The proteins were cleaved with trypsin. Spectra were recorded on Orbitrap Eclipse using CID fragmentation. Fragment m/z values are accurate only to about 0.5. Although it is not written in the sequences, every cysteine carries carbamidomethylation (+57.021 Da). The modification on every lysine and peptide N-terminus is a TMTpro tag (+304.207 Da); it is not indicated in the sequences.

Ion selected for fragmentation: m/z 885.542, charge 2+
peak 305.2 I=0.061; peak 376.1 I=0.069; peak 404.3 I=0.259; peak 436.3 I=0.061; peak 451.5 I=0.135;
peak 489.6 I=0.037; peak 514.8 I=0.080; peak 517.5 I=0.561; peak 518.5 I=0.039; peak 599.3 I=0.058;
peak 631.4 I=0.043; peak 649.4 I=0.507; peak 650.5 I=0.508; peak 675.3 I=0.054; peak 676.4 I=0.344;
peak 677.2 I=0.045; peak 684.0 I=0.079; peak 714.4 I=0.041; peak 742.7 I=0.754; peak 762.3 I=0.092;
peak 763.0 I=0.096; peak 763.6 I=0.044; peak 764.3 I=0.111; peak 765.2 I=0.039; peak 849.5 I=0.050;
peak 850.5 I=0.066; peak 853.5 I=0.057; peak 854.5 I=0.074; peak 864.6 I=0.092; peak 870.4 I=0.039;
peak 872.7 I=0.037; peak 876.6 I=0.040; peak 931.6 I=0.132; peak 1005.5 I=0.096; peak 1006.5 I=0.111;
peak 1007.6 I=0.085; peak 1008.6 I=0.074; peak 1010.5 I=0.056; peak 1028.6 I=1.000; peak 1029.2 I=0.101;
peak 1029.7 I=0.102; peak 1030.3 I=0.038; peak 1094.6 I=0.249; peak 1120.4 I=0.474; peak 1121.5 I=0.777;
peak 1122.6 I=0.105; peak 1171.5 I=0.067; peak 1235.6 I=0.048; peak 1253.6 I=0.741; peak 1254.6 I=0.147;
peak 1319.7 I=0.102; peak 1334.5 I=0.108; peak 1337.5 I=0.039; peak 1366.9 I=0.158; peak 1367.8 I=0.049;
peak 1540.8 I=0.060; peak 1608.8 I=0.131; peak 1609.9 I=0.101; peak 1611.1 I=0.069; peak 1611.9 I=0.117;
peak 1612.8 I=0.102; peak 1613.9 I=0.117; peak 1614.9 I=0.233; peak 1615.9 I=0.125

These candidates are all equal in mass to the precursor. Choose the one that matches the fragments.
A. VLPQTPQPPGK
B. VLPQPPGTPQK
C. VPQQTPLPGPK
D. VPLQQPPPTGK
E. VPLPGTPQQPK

Best fit: B
Matched b and y ions: 10 for A, 13 for B, 5 for C, 9 for D and 7 for E.

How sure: 0.99
Ions assigned:
404.3 → b1
451.5 → y1
514.8 → y7++
517.5 → b2
518.5 → b2 isotope
676.4 → y3
677.2 → y3 isotope
684.0 → y10++
742.7 → b4
876.6 → parent-H2O++
931.6 → y6
1028.6 → y7
1094.6 → b8
1253.6 → y9
1254.6 → y9 isotope
1319.7 → b10
1366.9 → y10
1367.8 → y10 isotope